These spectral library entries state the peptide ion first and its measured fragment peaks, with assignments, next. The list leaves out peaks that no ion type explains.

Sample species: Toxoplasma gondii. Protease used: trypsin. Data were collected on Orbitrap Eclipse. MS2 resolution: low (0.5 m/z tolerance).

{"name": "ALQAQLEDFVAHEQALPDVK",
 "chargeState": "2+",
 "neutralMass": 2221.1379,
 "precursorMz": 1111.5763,
 "ms2": {"147.13": [13, "y1"], "157.15": [25, "a2"], "185.14": [23, "b2"], "246.25": [35, "y2"], "313.19": [43, "b3"], "384.23": [24, "b4"], "440.24": [15, "y4-H2O"], "458.31": [100, "y4"], "459.29": [28, "y4 iso1"], "495.28": [9, "b5-NH3"], "512.32": [18, "b5"], "571.34": [10, "y5"], "642.42": [25, "y6"], "643.35": [12, "y6 iso1"], "770.54": [42, "y7"], "869.52": [9, "b8"], "899.58": [14, "y8"], "1107.71": [24, "y10"], "1108.63": [13, "y10 iso1"], "1468.78": [19, "y13"], "1469.86": [19, "y13 iso1"], "1580.87": [10, "b14"], "1597.84": [13, "y14"]}}
Confidence: very strong

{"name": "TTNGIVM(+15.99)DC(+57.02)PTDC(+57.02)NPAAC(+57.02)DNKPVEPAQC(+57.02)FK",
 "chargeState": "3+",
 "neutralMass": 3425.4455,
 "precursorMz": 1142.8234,
 "ms2": {"356.15": [13, "b4-H2O"], "374.20": [55, "b4"], "375.20": [14, "b4 iso1"], "454.25": [31, "y3"], "459.26": [36, "a5"], "487.28": [15, "b5"], "653.45": [13, "y5"], "733.45": [15, "b7"], "750.45": [100, "y6"], "751.40": [41, "y6 iso1"], "879.43": [23, "y7"], "916.34": [15, "y16(2+)"], "973.76": [11, "y17(2+)"], "1053.69": [24, "y18(2+)"], "1075.66": [82, "y9 or y28(3+)"], "1111.28": [33, "y19(2+)"], "1137.10": [12, "precursor-H2O(3+)"], "1203.73": [12, "y10"], "1210.34": [50, "y21(2+)"], "1290.02": [20, "y22(2+)"], "1317.79": [13, "y11"], "1318.77": [13, "y11 iso1"]}}
Confidence: very strong

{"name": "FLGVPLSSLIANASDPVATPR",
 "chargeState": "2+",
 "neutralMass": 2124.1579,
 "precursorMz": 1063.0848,
 "ms2": {"233.17": [39, "a2"], "261.24": [33, "b2"], "318.23": [87, "b3"], "373.17": [26, "y3"], "389.33": [36, "a4"], "417.17": [24, "b4"], "543.52": [28, "y5"], "640.40": [100, "y6"], "641.46": [35, "y6 iso1"], "842.53": [32, "y8"], "855.22": [64, "y17(2+)"], "913.70": [40, "y9"], "1027.69": [25, "b10 or y10"], "1098.73": [55, "y11 or b11"], "1211.70": [56, "y12"], "1324.77": [23, "y13"], "1411.80": [31, "y14"], "1709.06": [86, "y17"], "1710.09": [76, "y17 iso1"]}}
Confidence: very strong

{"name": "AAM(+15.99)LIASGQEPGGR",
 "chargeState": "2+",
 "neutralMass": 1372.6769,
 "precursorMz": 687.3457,
 "ms2": {"290.12": [54, "b3"], "386.33": [29, "y4"], "403.25": [29, "b4"], "515.32": [23, "y5"], "516.31": [47, "b5"], "587.50": [28, "b6"], "643.35": [19, "y6"], "678.23": [51, "precursor-H2O(2+)"], "700.33": [32, "y7"], "787.41": [45, "y8"], "858.58": [100, "y9"], "971.56": [30, "y10"]}}
Confidence: very strong